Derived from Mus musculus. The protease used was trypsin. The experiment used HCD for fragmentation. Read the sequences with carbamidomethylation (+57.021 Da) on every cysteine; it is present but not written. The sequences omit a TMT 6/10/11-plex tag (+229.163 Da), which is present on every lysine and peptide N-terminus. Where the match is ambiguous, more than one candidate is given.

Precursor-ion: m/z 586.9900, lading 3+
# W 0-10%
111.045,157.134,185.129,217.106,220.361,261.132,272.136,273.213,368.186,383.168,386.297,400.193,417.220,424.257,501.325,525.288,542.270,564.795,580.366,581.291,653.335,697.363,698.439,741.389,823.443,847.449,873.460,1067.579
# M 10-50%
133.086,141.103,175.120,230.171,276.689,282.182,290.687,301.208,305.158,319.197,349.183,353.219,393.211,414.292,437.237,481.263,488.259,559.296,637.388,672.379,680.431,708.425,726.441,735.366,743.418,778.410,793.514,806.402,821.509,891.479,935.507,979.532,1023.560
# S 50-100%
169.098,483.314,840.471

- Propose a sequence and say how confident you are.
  {"ALS[Phospho]PGALPALAAQNR": "confident"}

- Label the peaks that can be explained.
  175.120 y1 +R, 417.220 y3 +QN, 488.259 y4 +A, 559.296 y5 +A, 672.379 y6 +L, 743.418 y7 +A, 840.471 y8 +P, 301.208 b1 +A, 414.292 b2 +L, 581.291 b3 +S[Phospho], 735.366 b5 +PG, 806.402 b6 +A, 272.136 y2-NH3, 400.193 y3-NH3, 542.270 y5-NH3, 823.443 y8-NH3, 483.314 b3-H3PO4, 580.366 b4-H3PO4, 637.388 b5-H3PO4, 708.425 b6-H3PO4, 821.509 b7-H3PO4, 273.213 a1, 386.297 a2, 778.410 a6, 141.103 int. PA-CO, 157.134 int. AL-CO, 169.098 int. PA, 185.129 int. AL, 282.182 int. ALP, 353.219 int. ALPA, 424.257 int. PALAA, 230.171 tag ion

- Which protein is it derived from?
  Zinc finger protein 831 (Zfp831, A2ADM8), residues 237 to 251.

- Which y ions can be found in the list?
  y1, y3, y4, y5, y6, y7 and y8.